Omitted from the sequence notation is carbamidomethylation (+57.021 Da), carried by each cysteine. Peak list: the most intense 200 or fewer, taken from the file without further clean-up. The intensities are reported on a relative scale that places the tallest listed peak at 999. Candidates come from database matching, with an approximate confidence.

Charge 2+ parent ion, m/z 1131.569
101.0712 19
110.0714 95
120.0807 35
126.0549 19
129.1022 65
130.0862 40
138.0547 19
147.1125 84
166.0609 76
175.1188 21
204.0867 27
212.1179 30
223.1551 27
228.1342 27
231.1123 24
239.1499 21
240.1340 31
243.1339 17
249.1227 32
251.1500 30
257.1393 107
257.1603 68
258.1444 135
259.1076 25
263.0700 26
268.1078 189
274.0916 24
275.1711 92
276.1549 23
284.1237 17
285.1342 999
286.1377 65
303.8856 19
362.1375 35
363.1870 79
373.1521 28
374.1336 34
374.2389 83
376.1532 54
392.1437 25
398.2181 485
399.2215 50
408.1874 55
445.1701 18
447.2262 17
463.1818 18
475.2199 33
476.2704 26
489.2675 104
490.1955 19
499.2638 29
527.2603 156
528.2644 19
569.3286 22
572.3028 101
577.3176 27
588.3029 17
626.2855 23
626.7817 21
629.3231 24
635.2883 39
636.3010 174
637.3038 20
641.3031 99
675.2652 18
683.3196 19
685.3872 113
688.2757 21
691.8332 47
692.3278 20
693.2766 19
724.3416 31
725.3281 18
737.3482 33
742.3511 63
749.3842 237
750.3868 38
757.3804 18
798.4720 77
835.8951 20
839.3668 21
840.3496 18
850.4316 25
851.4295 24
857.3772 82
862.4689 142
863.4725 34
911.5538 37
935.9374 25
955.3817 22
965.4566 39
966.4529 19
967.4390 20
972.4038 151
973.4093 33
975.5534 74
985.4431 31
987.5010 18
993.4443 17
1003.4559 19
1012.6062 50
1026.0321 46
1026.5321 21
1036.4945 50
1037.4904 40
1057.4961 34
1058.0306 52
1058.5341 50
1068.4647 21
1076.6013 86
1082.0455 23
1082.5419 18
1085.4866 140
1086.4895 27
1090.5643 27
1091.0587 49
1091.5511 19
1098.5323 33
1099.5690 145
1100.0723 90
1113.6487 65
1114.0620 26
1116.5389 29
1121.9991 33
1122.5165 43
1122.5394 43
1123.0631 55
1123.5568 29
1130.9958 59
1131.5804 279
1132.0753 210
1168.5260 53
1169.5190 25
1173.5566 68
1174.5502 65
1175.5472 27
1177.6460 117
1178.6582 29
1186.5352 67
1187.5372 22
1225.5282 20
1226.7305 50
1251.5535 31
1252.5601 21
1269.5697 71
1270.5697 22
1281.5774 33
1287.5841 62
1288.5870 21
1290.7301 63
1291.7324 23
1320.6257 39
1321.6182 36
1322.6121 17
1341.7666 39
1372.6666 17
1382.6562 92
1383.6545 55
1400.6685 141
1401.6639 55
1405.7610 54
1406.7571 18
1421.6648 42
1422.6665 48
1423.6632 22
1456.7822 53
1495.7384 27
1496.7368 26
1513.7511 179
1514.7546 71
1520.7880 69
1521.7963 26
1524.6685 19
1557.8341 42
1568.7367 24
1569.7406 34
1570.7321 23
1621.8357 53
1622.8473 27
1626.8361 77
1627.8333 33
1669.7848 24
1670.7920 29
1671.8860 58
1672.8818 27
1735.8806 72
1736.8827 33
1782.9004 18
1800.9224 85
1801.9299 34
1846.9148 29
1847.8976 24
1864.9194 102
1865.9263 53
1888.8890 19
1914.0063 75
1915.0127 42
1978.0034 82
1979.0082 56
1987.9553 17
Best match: FHIENTDDLTTLIIM[Oxidation]DVQK (confidence 99%)
Modifications: oxidation on M15
Cleavages seen: 18 of 18
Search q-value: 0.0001
Organism: Homo sapiens
What each peak is:
ion	m/z
y1	147.1125
y2	275.1711
y3	374.2389
y4	489.2675
y5	636.3010
y6	749.3842
y7	862.4689
y8	975.5534
y9	1076.6013
y10	1177.6460
y11	1290.7301
y12	1405.7610
y13	1520.7880
y14	1621.8357
y15	1735.8806
y16	1864.9194
y17	1978.0034
y18^2	1058.0306
b2	285.1342
b3	398.2181
b4	527.2603
b5	641.3031
b6	742.3511
b7	857.3772
b8	972.4038
b9	1085.4866
b10	1186.5352
b11	1287.5841
b12	1400.6685
b13	1513.7511
b13^2	757.3804
b14	1626.8361
b16	1888.8890
b17	1987.9553
y1-H2O	129.1022
y1-NH3	130.0862
y2-H2O	257.1603
y2-NH3	258.1444
y5-CH4SO	572.3028
y6-CH4SO	685.3872
y7-CH4SO	798.4720
y8-CH4SO	911.5538
y9-CH4SO	1012.6062
y10-CH4SO	1113.6487
y11-CH4SO	1226.7305
y12-CH4SO	1341.7666
y13-CH4SO	1456.7822
y14-CH4SO	1557.8341
y15-CH4SO	1671.8860
y16-CH4SO	1800.9224
y16-H2O	1846.9148
y17-CH4SO	1914.0063
y18-CH4SO^2	1026.0321
b6-H2O	724.3416
b6-NH3	725.3281
b7-H2O	839.3668
b7-NH3	840.3496
b8-NH3	955.3817
b9-NH3	1068.4647
b10-H2O	1168.5260
b11-H2O	1269.5697
b11-H2O^2	635.2883
b12-H2O	1382.6562
b12-H2O^2	691.8332
b13-H2O	1495.7384
a2	257.1393
a4	499.2638
a9	1057.4961
a12	1372.6666
parent-CH4SO^2	1099.5690
parent-NH3^2	1123.0631
internal HI-CO	223.1551
internal VQ	228.1342
internal IE	243.1339
internal HI	251.1500
internal M[Oxidation]D	263.0700
internal M[Oxidation]DV	362.1375
internal IM[Oxidation]D	376.1532
internal IM[Oxidation]DV	475.2199
internal M[Oxidation]DVQ	490.1955
Imm-Q	101.0712
Imm-H	110.0714
Imm-F	120.0807
b2+i	286.1377
b3+i	399.2215
b4+i	528.2644
y5+i	637.3038
y6+i	750.3868
y7+i	863.4725
b8+i	973.4093
y18-CH4SO^2+i	1026.5321
y18^2+i	1058.5341
b9+i	1086.4895
parent-CH4SO^2+i	1100.0723
parent-NH3^2+i	1123.5568
b10-H2O+i	1169.5190
y10+i	1178.6582
b10+i	1187.5372
b11-H2O+i	1270.5697
b11+i	1288.5870
y11+i	1291.7324
b12-H2O+i	1383.6545
b12+i	1401.6639
y12+i	1406.7571
b13-H2O+i	1496.7368
b13+i	1514.7546
y13+i	1521.7963
y14+i	1622.8473
b14+i	1627.8333
y15-CH4SO+i	1672.8818
y15+i	1736.8827
y16-CH4SO+i	1801.9299
y16+i	1865.9263
y17-CH4SO+i	1915.0127
y17+i	1979.0082

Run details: This one is from Homo sapiens. The sample: material: right atrium biopsy; clinical group: mitral valve regurgitation; fraction: 12. Digestion of the proteins employed trypsin. Spectra from Q Exactive, fragmentation method HCD.